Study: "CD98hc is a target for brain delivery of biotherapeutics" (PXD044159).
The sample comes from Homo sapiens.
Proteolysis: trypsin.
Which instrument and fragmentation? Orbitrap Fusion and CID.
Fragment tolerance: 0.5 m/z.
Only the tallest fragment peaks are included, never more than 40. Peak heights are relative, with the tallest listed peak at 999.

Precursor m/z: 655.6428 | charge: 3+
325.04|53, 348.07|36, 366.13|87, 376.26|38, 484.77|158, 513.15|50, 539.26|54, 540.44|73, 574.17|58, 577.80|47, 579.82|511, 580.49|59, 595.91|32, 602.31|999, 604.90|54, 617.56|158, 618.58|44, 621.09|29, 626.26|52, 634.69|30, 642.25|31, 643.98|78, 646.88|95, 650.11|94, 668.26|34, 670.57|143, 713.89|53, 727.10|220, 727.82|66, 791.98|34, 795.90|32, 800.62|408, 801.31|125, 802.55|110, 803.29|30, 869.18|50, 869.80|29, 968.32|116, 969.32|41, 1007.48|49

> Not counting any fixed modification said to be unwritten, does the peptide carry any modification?
Yes, the peptide bears carbamidomethylation on C8 and a TMT 6/10/11-plex tag on K13.

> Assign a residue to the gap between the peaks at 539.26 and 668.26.
The gap amounts to 129.00; the matching residue is glutamate (E) at residue mass 129.04.

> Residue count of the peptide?
Length: 13 residues.

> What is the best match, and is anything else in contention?
DLHFLMEC[+57.0215]NHEYK[+229.1629] (very strong, 99%)

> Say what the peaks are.
y11+++ 579.82
y10++ 800.62
y9++ 727.10
y12+++ 617.56
y8++ 670.57
b3 366.13
y6++ 540.44
y7++ 604.90
y2 539.26
b11++ 713.89
b5 626.26
b4 513.15
y1 376.26
b3-H2O 348.07
y3 668.26

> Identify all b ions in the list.
b3, b4, b5 and b11.